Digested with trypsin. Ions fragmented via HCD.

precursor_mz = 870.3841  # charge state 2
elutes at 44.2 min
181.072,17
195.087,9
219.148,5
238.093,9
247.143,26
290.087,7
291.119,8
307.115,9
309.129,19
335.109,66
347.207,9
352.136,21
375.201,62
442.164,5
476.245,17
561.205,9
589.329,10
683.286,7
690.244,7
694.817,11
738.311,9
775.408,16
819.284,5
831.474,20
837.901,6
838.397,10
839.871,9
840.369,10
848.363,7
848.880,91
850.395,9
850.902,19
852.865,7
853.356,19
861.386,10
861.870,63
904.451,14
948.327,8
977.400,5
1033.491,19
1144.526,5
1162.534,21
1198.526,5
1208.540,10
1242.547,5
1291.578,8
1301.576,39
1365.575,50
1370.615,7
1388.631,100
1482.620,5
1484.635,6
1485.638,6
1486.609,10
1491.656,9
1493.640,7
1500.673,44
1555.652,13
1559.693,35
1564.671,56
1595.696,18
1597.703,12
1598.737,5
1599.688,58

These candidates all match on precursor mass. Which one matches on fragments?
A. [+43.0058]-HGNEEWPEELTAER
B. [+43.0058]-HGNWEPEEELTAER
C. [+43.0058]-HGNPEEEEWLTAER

C: [+43.0058]-HGNPEEEEWLTAER.

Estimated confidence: firm
Labelled peaks: 1388.631 = y11 | 335.109 = b3-NH3 | 861.870 = p-NH3++ | 375.201 = y3 | 1365.575 = b11 | 1559.693 = y13 | 352.136 = b3 | 1162.534 = y9 | 1033.491 = y8 | 476.245 = y4 | 181.072 = b1 | 775.408 = y6 | 904.451 = y7 | 694.817 = y11++ | 589.329 = y5 | 238.093 = b2 | 561.205 = b5-NH3 | 1291.578 = y10 | 948.327 = b8-NH3 | 683.286 = b11++ | 690.244 = b6-NH3 | 1370.615 = y11-H2O | 1485.638 = y12-NH3 | 1144.526 = y9-H2O | 819.284 = b7-NH3